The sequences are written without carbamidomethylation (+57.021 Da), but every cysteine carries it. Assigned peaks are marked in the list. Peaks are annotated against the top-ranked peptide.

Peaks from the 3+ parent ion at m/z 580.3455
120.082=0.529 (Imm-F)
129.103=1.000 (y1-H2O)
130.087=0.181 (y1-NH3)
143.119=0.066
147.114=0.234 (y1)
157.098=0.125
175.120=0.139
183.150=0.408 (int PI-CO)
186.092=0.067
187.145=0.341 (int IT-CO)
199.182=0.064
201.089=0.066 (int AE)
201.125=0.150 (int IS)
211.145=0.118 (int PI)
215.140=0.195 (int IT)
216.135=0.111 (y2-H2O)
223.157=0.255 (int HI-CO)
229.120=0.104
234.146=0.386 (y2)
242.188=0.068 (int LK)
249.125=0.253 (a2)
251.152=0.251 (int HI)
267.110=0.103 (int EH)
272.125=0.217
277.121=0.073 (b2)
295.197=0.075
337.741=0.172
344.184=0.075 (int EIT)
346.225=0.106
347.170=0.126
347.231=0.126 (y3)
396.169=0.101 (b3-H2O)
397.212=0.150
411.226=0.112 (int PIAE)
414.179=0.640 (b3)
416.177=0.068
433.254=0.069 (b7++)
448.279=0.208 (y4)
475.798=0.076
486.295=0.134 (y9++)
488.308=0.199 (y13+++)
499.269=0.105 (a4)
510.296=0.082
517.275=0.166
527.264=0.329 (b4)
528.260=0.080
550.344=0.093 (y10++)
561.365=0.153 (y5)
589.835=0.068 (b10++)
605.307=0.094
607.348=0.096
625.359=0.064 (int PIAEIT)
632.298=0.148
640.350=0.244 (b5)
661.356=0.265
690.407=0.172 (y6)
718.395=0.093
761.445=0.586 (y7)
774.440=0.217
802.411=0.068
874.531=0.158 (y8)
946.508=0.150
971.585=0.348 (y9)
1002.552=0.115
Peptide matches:
1. FEHILKPIAEITISK (firm, 99%)
Precursor mass error: +6.8 ppm | Precursor neutral mass: 1738.015 Da

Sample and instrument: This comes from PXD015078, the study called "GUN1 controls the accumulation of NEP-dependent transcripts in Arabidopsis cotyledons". In terms of species, the sample is from Arabidopsis thaliana. Experimental condition: strain: Col-0; genotype: wild type; material: seedlings (cotyledons); treatment: lincomycin; time: 6 days after sowing; extract: soluble protein fraction. The proteins had been digested by trypsin. The spectra were recorded on Q Exactive.